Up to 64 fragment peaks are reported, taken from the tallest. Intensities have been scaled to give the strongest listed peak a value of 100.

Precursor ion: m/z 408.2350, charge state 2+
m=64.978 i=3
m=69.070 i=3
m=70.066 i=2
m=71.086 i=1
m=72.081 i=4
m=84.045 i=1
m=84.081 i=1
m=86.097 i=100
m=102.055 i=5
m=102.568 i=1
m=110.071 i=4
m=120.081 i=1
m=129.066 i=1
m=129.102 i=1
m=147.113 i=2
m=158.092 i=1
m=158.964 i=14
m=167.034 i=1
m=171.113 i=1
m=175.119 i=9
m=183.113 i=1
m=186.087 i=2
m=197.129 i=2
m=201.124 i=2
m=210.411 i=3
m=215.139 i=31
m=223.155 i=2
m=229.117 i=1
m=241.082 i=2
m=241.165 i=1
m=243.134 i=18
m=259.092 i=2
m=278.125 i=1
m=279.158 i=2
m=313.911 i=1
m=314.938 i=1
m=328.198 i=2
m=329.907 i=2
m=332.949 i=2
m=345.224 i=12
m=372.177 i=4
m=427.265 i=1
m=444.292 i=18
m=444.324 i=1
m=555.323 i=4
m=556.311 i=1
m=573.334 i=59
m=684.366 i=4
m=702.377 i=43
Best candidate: IEEVGLR - 99%
Formula: C35H62N10O12
Theoretical neutral mass: 814.4549 Da
Error: +0.7 ppm
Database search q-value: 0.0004
Taxon: Nitrososphaera viennensis
Observed mass: 814.455 Da
Peaks accounted for:
m=64.978 i=3 "none"
m=69.070 i=3 "none"
m=70.066 i=2 "none"
m=71.086 i=1 "none"
m=72.081 i=4 "V immonium"
m=84.045 i=1 "E-H2O immonium"
m=84.081 i=1 "none"
m=86.097 i=100 "L/I immonium"
m=102.055 i=5 "E immonium"
m=102.568 i=1 "none"
m=110.071 i=4 "none"
m=120.081 i=1 "none"
m=129.066 i=1 "none"
m=129.102 i=1 "none"
m=147.113 i=2 "none"
m=158.092 i=1 "y1-NH3"
m=158.964 i=14 "none"
m=167.034 i=1 "none"
m=171.113 i=1 "internal GL"
m=175.119 i=9 "y1"
m=183.113 i=1 "none"
m=186.087 i=2 "none"
m=197.129 i=2 "none"
m=201.124 i=2 "internal EV-CO"
m=210.411 i=3 "none"
m=215.139 i=31 "a2"
m=223.155 i=2 "none"
m=229.117 i=1 "internal EV"
m=241.082 i=2 "internal EE-H2O"
m=241.165 i=1 "none"
m=243.134 i=18 "b2"
m=259.092 i=2 "internal EE"
m=278.125 i=1 "none"
m=279.158 i=2 "none"
m=313.911 i=1 "none"
m=314.938 i=1 "none"
m=328.198 i=2 "y3-NH3"
m=329.907 i=2 "none"
m=332.949 i=2 "none"
m=345.224 i=12 "y3"
m=372.177 i=4 "b3"
m=427.265 i=1 "y4-NH3"
m=444.292 i=18 "y4"
m=444.324 i=1 "none"
m=555.323 i=4 "y5-H2O"
m=556.311 i=1 "y5-NH3"
m=573.334 i=59 "y5"
m=684.366 i=4 "y6-H2O"
m=702.377 i=43 "y6"

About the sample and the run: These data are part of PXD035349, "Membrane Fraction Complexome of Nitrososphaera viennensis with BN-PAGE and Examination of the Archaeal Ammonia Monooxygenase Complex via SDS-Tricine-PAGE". This one is from Nitrososphaera viennensis EN76. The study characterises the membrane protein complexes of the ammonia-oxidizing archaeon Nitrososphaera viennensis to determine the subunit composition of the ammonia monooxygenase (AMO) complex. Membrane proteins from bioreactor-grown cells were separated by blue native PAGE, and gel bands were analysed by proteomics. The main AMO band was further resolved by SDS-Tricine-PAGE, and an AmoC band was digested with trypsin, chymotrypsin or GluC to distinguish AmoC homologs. Digestion was done with trypsin. Spectra were acquired on Q Exactive HF. Where isotope peaks gave a fragment's charge, it was converted to its singly charged m/z.